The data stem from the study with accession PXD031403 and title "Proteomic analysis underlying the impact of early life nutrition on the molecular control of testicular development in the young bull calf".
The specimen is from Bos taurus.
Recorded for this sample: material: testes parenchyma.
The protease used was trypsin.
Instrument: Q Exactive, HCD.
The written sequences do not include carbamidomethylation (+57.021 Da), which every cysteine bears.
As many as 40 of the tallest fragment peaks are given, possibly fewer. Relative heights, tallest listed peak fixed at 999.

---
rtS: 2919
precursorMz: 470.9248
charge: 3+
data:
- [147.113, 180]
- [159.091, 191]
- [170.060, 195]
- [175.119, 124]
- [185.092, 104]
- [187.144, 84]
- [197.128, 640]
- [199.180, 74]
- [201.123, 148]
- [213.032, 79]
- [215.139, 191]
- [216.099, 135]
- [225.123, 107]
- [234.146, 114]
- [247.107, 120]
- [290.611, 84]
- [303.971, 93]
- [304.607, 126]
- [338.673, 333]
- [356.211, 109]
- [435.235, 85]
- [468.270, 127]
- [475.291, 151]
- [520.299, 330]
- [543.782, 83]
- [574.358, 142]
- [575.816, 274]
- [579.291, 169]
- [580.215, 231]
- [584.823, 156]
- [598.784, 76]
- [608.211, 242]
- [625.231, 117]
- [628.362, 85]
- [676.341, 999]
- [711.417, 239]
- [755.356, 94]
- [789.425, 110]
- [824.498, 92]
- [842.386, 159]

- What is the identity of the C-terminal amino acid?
  Lysine, i.e. K.

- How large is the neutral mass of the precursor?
  1409.753 Da, calculated as (m/z − 1.00728) × 3.

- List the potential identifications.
  ELESQLHVLQSK
Chance of being right: 0.99

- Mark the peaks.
  147.113 (y1), 215.139 (a2), 225.123 (b2-H2O), 234.146 (y2), 356.211 (y6++), 468.270 (y8-NH3++), 475.291 (y4), 520.299 (y9++), 574.358 (y5), 575.816 (y10-H2O++), 584.823 (y10++), 711.417 (y6), 824.498 (y7)
Probably co-isolated: WGDEHIPGSPYR/3 at m/z 471.89, with 175.119 (y1), 435.235 (y3), 579.291 (y5), 676.341 (y6), 789.425 (y7)